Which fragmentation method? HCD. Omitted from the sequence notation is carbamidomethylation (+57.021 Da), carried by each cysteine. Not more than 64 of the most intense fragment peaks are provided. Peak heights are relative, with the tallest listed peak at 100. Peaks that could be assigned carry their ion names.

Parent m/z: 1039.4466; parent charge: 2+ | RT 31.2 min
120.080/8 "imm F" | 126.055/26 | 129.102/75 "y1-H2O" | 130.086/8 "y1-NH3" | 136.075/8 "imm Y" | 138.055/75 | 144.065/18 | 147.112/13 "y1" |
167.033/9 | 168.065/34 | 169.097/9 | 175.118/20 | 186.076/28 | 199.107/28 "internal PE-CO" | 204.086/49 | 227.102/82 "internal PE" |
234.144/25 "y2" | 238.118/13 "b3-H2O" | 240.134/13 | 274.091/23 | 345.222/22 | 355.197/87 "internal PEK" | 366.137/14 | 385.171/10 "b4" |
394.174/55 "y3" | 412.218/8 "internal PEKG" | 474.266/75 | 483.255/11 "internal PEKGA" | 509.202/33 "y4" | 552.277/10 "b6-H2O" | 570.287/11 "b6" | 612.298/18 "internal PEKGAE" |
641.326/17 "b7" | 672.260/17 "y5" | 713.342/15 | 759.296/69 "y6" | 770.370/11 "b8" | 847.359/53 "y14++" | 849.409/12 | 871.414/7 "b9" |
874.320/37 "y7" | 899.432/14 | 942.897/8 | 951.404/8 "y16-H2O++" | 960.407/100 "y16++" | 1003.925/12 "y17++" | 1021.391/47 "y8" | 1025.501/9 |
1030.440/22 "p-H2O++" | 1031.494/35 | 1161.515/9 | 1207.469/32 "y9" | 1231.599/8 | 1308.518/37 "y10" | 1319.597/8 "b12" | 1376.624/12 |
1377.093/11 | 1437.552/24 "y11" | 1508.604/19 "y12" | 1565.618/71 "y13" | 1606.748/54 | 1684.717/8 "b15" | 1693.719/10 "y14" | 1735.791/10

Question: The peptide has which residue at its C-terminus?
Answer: Residue: lysine (K).

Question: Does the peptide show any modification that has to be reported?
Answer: No reportable modification.

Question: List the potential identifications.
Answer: ASPEKGAETWFDSYDCSK
Reliability: high, 99%

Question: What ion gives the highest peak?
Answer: The identity of the m/z 960.407 peak is y16++: the last 16 residues (PEKGAETWFDSYDCSK), charge 2+.

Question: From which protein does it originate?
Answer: Bis(monoacylglycero)phosphate synthase CLN5 (CLN5, O75503), residues 216 to 233.

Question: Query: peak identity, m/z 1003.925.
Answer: Identity of m/z 1003.925: y17++ - the last 17 residues (SPEKGAETWFDSYDCSK), charge 2+.